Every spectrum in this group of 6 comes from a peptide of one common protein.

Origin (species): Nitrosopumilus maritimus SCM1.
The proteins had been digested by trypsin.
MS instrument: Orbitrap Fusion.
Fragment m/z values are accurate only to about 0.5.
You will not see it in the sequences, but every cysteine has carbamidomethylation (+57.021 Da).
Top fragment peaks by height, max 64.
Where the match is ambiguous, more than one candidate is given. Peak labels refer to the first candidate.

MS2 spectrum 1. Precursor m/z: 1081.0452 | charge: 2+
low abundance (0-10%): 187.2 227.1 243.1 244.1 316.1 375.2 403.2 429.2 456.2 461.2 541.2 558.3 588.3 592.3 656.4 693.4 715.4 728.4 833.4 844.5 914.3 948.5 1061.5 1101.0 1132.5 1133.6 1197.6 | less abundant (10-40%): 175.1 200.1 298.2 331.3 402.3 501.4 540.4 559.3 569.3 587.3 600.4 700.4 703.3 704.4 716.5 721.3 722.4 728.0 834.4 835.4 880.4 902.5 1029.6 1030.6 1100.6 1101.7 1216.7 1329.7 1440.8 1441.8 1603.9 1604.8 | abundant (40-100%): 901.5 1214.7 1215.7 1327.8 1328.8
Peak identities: y(1)+ +R = 175.1; y(3)+ +GV = 331.3; y(4)+ +A = 402.3; y(5)+ +V = 501.4; y(6)+ +V = 600.4; y(7)+ +D = 715.4; y(8)+ +E = 844.5; y(9)+ +G = 901.5; y(10)+ +Q = 1029.6; y(11)+ +A = 1100.6; y(12)+ +N = 1214.7; y(13)+ +I = 1327.8; y(14)+ +L = 1440.8; y(15)+ +Y = 1603.9; b(2)+ +EI = 243.1; b(4)+ +EG = 429.2; b(5)+ +E = 558.3; b(6)+ +Y = 721.3; b(7)+ +L = 834.4; b(9)+ +IN = 1061.5; b(10)+ +A = 1132.5; y(12)-NH3+ = 1197.6; b(5)-H2O+ = 540.4; b(6)-H2O+ = 703.3; a(6)+ = 693.4; b(6)+ M+1 = 722.4; b(7)+ M+1 = 835.4; y(9)+ M+1 = 902.5; y(10)+ M+1 = 1030.6; y(12)+ M+1 = 1215.7; y(13)+ M+1 = 1328.8; y(14)+ M+1 = 1441.8; y(15)+ M+1 = 1604.8
Candidates:
1. EIEGEYLINAQGEDVVAGVR | almost certain, 99%

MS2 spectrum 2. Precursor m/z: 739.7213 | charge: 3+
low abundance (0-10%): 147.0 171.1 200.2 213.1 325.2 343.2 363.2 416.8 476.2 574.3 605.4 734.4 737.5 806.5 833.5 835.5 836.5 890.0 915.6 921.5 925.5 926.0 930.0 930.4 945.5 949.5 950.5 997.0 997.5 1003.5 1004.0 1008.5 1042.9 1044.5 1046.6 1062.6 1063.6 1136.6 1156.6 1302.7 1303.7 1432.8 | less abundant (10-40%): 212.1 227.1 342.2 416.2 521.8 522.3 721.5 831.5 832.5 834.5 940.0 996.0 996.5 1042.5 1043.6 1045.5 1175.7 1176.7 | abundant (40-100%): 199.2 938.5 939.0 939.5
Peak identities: y(1)+ +K = 147.0; y(3)+ +SE = 363.2; y(4)+ +L = 476.2; y(5)+ +E = 605.4; y(6)+ +E = 734.4; y(7)+ +P = 831.5; y(7)++ = 416.2; y(8)+ +N = 945.5; y(9)+ +P = 1042.5; y(9)++ = 521.8; y(11)+ +FL = 1302.7; y(15)++ = 890.0; y(16)++ +P = 938.5; y(17)++ +D = 996.5; b(2)+ +LL = 227.1; b(3)+ +D = 342.2; b(8)+ = 915.6; b(9)+ +F = 1062.6; b(10)+ +L = 1175.7; a(2)+ = 199.2; y(7)+ M+1 = 832.5; b(9)+ M+1 = 1063.6; b(10)+ M+1 = 1176.7
Candidates:
1. LLDPPLHEFLPNPEELSEK | almost certain, 99%

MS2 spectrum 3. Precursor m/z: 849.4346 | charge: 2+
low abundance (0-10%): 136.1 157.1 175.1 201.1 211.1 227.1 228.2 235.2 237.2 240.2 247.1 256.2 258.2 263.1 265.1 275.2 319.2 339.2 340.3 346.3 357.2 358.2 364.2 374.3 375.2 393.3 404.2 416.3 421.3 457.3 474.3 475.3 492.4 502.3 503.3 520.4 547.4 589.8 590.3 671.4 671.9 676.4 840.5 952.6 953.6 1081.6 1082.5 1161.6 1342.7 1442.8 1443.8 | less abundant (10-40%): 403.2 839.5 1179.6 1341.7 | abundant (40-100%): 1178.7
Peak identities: y(3)+ +QIR = 416.3; y(4)+ +M = 547.4; y(5)+ +E = 676.4; y(6)+ +Y = 839.5; y(7)+ +I = 952.6; y(8)+ +E = 1081.6; y(9)+ +P = 1178.7; y(9)++ = 589.8; y(10)+ +Y = 1341.7; y(10)++ = 671.4; y(11)+ +T = 1442.8; b(3)+ +VGV = 256.2; b(4)+ +T = 357.2; b(5)+ +Y = 520.4; b(4)-H2O+ = 339.2; b(5)-H2O+ = 502.3; a(5)+ = 492.4; imm(Y) = 136.1; b(4)+ M+1 = 358.2; b(5)-H2O+ M+1 = 503.3; y(7)+ M+1 = 953.6; y(8)+ M+1 = 1082.5; y(9)+ M+1 = 1179.6; y(10)+ M+1 = 1342.7; y(11)+ M+1 = 1443.8
Candidates:
1. VGVTYPEIYEMQIR | almost certain, 99%

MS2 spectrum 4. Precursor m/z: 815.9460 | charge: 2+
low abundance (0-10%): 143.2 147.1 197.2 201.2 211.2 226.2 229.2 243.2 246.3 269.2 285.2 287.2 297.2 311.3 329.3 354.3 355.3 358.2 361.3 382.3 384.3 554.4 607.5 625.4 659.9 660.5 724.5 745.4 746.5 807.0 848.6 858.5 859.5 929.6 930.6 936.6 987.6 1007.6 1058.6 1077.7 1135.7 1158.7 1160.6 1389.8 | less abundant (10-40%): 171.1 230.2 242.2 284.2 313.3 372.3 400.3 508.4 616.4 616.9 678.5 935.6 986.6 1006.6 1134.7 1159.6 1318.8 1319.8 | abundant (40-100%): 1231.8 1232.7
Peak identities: y(1)+ +K = 147.1; y(2)+ +V = 246.3; y(3)+ +D = 361.3; y(4)+ +F = 508.4; y(6)+ +AV = 678.5; y(8)+ +GI = 848.6; y(9)+ +S = 935.6; y(10)+ +A = 1006.6; y(11)+ +A = 1077.7; y(12)+ +G = 1134.7; y(13)+ +P = 1231.8; y(13)++ = 616.4; y(14)+ +S = 1318.8; y(14)++ = 659.9; y(15)+ +A = 1389.8; b(2)+ +GI = 171.1; b(3)+ +A = 242.2; b(4)+ +A = 313.3; b(5)+ +S = 400.3; b(7)+ +PG = 554.4; b(8)+ +A = 625.4; y(2)-NH3+ = 229.2; y(6)-H2O+ = 660.5; b(5)-H2O+ = 382.3; a(2)+ = 143.2; a(5)+ = 372.3; y(5)+ or b(8)-H2O+ = 607.5; precursor-H2O++ = 807.0; y(12)+ M+1 = 1135.7; y(13)+ M+1 = 1232.7; y(14)+ M+1 = 1319.8
Candidates:
1. GIAASPGAASGIAVFDVK | almost certain, 99%

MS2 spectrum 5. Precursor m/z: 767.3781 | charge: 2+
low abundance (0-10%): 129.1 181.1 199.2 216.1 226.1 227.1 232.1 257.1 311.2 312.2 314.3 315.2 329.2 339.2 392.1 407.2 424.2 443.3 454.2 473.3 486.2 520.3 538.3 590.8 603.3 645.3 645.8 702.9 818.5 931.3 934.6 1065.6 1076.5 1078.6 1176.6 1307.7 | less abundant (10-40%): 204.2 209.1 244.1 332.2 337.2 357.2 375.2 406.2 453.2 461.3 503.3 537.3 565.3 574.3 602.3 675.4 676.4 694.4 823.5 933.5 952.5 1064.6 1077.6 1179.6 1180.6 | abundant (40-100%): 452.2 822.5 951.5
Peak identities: y(2)+ +GK = 204.2; y(3)+ +Q = 332.2; y(4)+ +E = 461.3; y(5)+ +I = 574.3; y(6)+ +T = 675.4; y(7)+ +F = 822.5; y(8)+ +E = 951.5; y(9)+ +I = 1064.6; y(10)+ +D = 1179.6; y(11)+ +Q = 1307.7; y(12)++ +P = 702.9; b(2)+ +EP = 227.1; y(1)-H2O+ = 129.1; y(3)-H2O+ = 314.3; y(3)-NH3+ = 315.2; y(4)-H2O+ = 443.3; y(6)-H2O++ = 329.2; y(8)-H2O+ = 933.5; b(2)-H2O+ = 209.1; b(3)-H2O+ = 337.2; b(4)-H2O+ = 452.2; b(5)-H2O+ = 565.3; b(6)-H2O+ = 694.4; a(2)+ = 199.2; y(6)+ M+1 = 676.4; y(7)+ M+1 = 823.5; y(8)-H2O+ M+1 = 934.6; y(8)+ M+1 = 952.5; y(9)+ M+1 = 1065.6
Candidates:
1. EPQDIEFTIEQGK | almost certain, 99%

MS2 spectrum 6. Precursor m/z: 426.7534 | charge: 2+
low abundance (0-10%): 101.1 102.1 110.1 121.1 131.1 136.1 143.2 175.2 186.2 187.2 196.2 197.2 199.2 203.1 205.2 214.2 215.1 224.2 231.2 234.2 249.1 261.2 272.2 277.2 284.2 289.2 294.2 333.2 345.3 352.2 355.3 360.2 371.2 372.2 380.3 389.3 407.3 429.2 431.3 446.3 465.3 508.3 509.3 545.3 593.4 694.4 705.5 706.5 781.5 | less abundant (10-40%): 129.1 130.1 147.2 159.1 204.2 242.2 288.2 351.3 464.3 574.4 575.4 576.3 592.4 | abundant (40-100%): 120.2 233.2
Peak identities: y(1)+ +K = 147.2; y(2)+ +G = 204.2; y(3)+ +F = 351.3; y(4)+ +L = 464.3; y(5)+ +Q = 592.4; y(6)+ +I = 705.5; b(2)+ +FI = 261.2; b(3)+ +Q = 389.3; b(6)+ +LFG = 706.5; y(1)-H2O+ = 129.1; y(2)-H2O+ = 186.2; y(3)-H2O+ = 333.2; y(4)-H2O+ = 446.3; y(5)-H2O+ = 574.4; y(5)-NH3+ = 575.4; b(3)-H2O+ = 371.2; b(3)-NH3+ = 372.2; a(2)+ = 233.2; y(3)+ M+1 = 352.2; y(4)+ M+1 = 465.3; y(5)-NH3+ M+1 = 576.3; y(5)+ M+1 = 593.4
Candidates:
1. FIQLFGK | almost certain, 99%

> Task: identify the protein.
pyruvate, phosphate dikinase (Nmar_0951, A9A2D6).

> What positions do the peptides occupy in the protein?
FIQLFGK (138-144), EIEGEYLINAQGEDVVAGVR (270-289), EPQDIEFTIEQGK (321-333), GIAASPGAASGIAVFDVK (398-415), LLDPPLHEFLPNPEELSEK (621-639), VGVTYPEIYEMQIR (679-692).

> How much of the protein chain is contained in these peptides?
10% of the sequence (91 out of 887 residues).